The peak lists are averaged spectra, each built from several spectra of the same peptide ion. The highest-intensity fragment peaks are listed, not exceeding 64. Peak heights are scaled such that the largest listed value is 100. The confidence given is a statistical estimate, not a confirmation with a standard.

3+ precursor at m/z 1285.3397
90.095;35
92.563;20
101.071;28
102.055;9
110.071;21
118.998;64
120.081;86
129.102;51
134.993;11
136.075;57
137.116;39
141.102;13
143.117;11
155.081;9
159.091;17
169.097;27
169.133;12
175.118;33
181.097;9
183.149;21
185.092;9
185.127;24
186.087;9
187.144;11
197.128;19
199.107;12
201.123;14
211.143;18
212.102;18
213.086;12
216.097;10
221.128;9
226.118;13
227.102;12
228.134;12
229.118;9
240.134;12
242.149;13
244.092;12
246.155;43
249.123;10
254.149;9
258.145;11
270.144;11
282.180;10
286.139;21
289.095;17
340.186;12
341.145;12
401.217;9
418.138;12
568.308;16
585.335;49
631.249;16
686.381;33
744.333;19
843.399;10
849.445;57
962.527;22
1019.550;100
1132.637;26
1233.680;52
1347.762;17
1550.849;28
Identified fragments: [(175.118, "y1"), (246.155, "y2"), (585.335, "y5"), (686.381, "y6"), (849.445, "y7"), (962.527, "y8"), (1019.550, "y9"), (1132.637, "y10"), (1233.680, "y11"), (1550.849, "y14"), (744.333, "b8"), (843.399, "b9"), (568.308, "y5-NH3"), (181.097, "int. TP-H2O"), (183.149, "int. PL-CO"), (186.087, "int. GGA"), (199.107, "int. TP"), (211.143, "int. PL"), (216.097, "int. EN-CO"), (221.128, "int. TF-CO"), (244.092, "int. EN"), (249.123, "int. TF"), (286.139, "int. N[+0.9840]GL"), (289.095, "int. CGGA"), (340.186, "int. PLE"), (101.071, "imm. Q"), (102.055, "imm. E"), (120.081, "imm. F"), (136.075, "imm. Y")]
Possible identities:
#1 ICGGAENVVKTETQQTFVN[+0.9840]GLLGFITLGIYTPLEAR, strong, 90%
PTMs: deamidation on N19
Elemental formula: C173H277N43O54S
Calculated monoisotopic mass: 3852.9972 Da
Explained intensity: 57%
Backbone bonds with an ion: 12 of 35
Source protein: Prophage lipoprotein Bor homolog (borD, P77330)
Position in protein: 57-92
Organism: Escherichia coli
Residues the ladder does not order: I1-V8, K10-L22, G23-I25, P32-E34

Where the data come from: The origin of the sample is Escherichia coli. The peptide ions were fragmented by HCD.